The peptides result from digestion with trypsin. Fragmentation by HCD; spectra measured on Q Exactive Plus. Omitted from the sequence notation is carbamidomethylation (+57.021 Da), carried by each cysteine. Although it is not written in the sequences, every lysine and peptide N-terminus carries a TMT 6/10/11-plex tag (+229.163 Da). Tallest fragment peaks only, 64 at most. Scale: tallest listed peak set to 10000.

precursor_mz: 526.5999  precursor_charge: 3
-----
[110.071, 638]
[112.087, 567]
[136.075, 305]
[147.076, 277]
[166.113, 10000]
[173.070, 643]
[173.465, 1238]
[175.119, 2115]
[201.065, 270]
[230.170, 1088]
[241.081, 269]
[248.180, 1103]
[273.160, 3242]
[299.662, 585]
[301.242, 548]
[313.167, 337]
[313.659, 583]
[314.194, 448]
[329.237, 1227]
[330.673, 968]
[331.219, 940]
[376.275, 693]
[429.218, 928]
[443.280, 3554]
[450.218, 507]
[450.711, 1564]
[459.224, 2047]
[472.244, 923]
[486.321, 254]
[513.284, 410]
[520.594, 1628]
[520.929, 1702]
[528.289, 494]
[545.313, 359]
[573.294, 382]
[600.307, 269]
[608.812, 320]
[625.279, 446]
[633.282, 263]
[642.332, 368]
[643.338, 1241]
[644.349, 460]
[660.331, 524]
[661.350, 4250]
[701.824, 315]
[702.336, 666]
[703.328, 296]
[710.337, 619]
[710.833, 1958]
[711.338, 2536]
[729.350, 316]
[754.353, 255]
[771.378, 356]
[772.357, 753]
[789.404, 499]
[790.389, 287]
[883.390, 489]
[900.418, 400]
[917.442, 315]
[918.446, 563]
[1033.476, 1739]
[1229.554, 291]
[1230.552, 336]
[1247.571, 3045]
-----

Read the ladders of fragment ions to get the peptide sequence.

A neutral mass of 1576.778 Da follows from the precursor at m/z 526.5999 with charge 3+.

y series read C-terminus first; origin at water plus a proton (19.018):
y1 175.119: +156.101 = R
y2 331.219: +156.100 = R
y4 545.313: +214.094 = a mass that would fit D + V
y(n) 917.442: +372.129 = an unresolved gap
Taking the last y ion from MH+ leaves 660.34 = an unresolved gap

With a proton (1.007) as the starting point, the b ladder from the N-terminus reads:
b1 329.237: +328.230 = V with the terminal +229.16
b2 443.280: +114.043 = N
b(n) 661.350: +218.070 = a mass that would fit A + M(+15.99), or M + S
b(n) 789.404: +128.054 = Q
b(n) 918.446: +129.042 = E
b(n) 1033.476: +115.030 = D
b(n) 1247.571: +214.095 = a mass that would fit D + V
Spacing between the final b ion and MH+ minus water: 312.20 = a mass that would fit R + R

The steps fix VN[218.070]QED[214.095]RR, where a mass stands for residues that they leave open.

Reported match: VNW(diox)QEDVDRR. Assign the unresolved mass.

- W(diox): calculated 218.069, observed 218.070
- VD: calculated 214.095, observed 214.095
Its calculated mass is 1576.780 Da, and the precursor gives 1576.778.

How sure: 0.90
Peak annotations: y1 (175.119), y2 (331.219), y2(2+) (166.113), y4 (545.313), y4(2+) (273.160), y5(2+) (330.673), y7 (917.442), y7(2+) (459.224), y9(2+) (625.279), b1 (329.237), b2 (443.280), b3 (661.350), b4 (789.404), b5 (918.446), b6 (1033.476), b8 (1247.571), b9(2+) (702.336), y2-17 (314.194), y3-17 (429.218), y4-17 (528.289), y5-18 (642.332), y6-18 (771.378), y6-17 (772.357), y7-17 (900.418), y7-18(2+) (450.218), y7-17(2+) (450.711), b3-18 (643.338), b8-18 (1229.554), b8-17 (1230.552), a1 (301.242), precursor-18(3+) (520.594), precursor-17(3+) (520.929), immonium R-17 (112.087), cleaved tag (230.170)